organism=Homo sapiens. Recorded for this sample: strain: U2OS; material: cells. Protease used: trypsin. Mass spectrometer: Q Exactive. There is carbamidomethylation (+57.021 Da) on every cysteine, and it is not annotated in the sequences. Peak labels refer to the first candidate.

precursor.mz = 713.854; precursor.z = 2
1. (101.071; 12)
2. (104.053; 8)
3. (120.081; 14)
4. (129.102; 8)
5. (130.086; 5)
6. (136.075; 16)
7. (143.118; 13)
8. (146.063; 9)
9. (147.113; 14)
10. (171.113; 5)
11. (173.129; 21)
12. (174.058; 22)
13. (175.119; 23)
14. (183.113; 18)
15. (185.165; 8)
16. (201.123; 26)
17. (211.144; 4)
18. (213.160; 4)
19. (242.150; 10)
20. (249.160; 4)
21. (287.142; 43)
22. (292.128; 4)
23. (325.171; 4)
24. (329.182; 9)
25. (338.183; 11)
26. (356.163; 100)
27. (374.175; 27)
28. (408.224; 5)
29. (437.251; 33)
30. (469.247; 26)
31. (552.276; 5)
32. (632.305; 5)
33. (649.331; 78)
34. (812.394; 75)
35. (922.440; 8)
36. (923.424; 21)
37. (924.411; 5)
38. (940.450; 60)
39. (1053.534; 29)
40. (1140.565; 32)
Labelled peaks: y1 +R (175.119), y2 +Y (338.183), y3 +V (437.251), y4 +D (552.276), y5 +P (649.331), y5(2+) (325.171), y6 +Y (812.394), y7 +Q (940.450), y8 +L (1053.534), y9 +S (1140.565), b1 +(ac)-M (174.058), b2 +L (287.142), b3 +S (374.175), y5-NH3 (632.305), y7-H2O (922.440), y7-NH3 (923.424), b3-H2O (356.163), b4-H2O (469.247), a1 (146.063), int LS-CO (173.129), int LS-H2O (183.113), int LS (201.123), int LQ (242.150), int QY (292.128), int SLQ (329.182), imm Q (101.071), imm M (104.053), imm Y (136.075)
Best candidate: (ac)-MLSLQYPDVYR
P(correct): 0.99
Mods: acetylation on the N-terminus
Chemical formula: C65H99N15O19S
Monoisotopic mass: 1425.6962 Da
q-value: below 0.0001
Observed mass: 1425.693 Da
Residues whose order the peaks leave open: none